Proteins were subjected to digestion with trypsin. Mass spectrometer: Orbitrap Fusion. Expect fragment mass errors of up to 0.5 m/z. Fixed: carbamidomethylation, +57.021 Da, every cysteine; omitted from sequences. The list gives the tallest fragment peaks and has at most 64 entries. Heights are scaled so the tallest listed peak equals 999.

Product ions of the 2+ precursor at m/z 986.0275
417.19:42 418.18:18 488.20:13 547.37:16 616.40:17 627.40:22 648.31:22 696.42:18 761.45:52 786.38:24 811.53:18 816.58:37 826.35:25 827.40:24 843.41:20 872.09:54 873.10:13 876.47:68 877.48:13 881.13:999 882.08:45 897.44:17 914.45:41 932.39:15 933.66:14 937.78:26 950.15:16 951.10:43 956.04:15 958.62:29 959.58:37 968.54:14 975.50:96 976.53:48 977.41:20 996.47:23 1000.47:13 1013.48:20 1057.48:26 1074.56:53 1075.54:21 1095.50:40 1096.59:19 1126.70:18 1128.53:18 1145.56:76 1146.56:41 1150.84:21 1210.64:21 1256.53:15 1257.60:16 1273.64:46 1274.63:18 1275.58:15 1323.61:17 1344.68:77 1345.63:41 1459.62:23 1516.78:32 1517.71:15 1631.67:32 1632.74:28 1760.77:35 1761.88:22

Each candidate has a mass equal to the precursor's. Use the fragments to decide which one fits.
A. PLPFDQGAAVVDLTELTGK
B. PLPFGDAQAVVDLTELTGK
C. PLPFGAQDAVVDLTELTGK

(B)

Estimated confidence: 0.99
Peaks accounted for:
  648.31 y6
  761.45 y7
  876.47 y8
  975.50 y9
  1074.56 y10
  1145.56 y11
  1273.64 y12
  1344.68 y13
  1459.62 y14
  1516.78 y15
  1760.77 y17
  881.13 y17^2
  627.40 b6
  826.35 b8
  897.44 b9
  996.47 b10
  1095.50 b11
  1210.64 b12
  1323.61 b13
  1057.48 y10-NH3
  877.48 y8+i
  976.53 y9+i
  1075.54 y10+i
  1096.59 b11+i
  1146.56 y11+i
  1274.63 y12+i
  1345.63 y13+i
  1517.71 y15+i
  1761.88 y17+i